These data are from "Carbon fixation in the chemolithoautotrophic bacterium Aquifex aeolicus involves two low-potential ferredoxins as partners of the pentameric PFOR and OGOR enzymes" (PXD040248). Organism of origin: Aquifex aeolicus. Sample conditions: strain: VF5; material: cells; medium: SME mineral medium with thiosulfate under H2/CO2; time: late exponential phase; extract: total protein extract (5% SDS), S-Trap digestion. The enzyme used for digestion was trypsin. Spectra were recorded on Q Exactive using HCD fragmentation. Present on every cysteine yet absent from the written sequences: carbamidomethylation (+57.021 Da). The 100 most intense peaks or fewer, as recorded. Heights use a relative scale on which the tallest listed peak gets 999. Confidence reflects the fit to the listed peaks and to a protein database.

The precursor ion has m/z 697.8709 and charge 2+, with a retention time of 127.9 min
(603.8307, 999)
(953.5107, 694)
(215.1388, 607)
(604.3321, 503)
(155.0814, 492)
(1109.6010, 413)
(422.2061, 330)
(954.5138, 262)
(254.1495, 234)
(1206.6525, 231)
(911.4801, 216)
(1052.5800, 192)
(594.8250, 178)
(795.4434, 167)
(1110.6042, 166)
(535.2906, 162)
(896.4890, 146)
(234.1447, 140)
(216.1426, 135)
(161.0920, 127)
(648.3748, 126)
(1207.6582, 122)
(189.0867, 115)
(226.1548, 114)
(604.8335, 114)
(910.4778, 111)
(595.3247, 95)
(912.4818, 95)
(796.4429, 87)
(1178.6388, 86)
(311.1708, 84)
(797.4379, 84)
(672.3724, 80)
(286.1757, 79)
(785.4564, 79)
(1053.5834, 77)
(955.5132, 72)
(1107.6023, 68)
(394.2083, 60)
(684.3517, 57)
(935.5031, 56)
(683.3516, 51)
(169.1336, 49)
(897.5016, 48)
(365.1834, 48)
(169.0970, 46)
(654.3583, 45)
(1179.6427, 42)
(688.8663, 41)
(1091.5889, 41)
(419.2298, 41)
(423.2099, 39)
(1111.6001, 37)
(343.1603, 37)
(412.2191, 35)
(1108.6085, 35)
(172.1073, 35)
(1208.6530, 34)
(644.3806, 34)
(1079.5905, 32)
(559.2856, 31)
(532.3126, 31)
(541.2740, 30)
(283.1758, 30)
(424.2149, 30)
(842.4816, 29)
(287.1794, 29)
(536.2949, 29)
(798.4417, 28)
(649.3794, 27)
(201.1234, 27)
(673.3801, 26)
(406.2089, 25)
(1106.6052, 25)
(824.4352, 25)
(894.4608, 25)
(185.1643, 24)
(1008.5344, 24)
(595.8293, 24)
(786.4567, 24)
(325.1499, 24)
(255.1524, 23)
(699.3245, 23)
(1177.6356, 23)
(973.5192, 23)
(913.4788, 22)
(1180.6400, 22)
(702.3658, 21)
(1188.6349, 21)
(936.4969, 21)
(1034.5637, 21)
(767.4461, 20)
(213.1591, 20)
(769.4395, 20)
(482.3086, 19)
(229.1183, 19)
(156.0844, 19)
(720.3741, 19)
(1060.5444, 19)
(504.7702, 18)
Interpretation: STPGVGTFLIGMSK (99%)
Chemical formula: C62H103N15O19S
Calculated monoisotopic mass: 1393.7275 Da
Error: -0.2 ppm
Bond coverage: 12 of 13
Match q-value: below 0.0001
Source protein: NADP-dependent oxidoreductase domain-containing protein (aq_323, O66660)
Protein positions: 297-310
Taxon: Aquifex aeolicus
Neutral mass: 1393.727 Da
Peaks accounted for: 155.0814 int. PG; 156.0844 int. PG M+1; 161.0920 a2; 189.0867 b2; 234.1447 y2; 254.1495 int. PGV; 255.1524 int. PGV M+1; 311.1708 int. PGVG; 325.1499 b4-H2O; 343.1603 b4; 365.1834 y3; 412.2191 int. PGVGT; 419.2298 int. GTFL; 422.2061 y4; 423.2099 y4 M+1; 535.2906 y5; 536.2949 y5 M+1; 559.2856 int. PGVGTF; 594.8250 y12-H2O++; 595.3247 y12-H2O++ M+1; 595.8293 y12-H2O++ M+2; 603.8307 y12++; 604.3321 y12++ M+1; 604.8335 y12++ M+2; 648.3748 y6; 649.3794 y6 M+1; 654.3583 y13++; 688.8663 precursor-H2O++; 795.4434 y7; 796.4429 y7 M+1; 896.4890 y8; 935.5031 y9-H2O; 953.5107 y9; 954.5138 y9 M+1; 955.5132 y9 M+2; 1034.5637 y10-H2O; 1052.5800 y10; 1053.5834 y10 M+1; 1091.5889 y11-H2O; 1109.6010 y11; 1110.6042 y11 M+1; 1111.6001 y11 M+2; 1188.6349 y12-H2O; 1206.6525 y12; 1207.6582 y12 M+1; 1208.6530 y12 M+2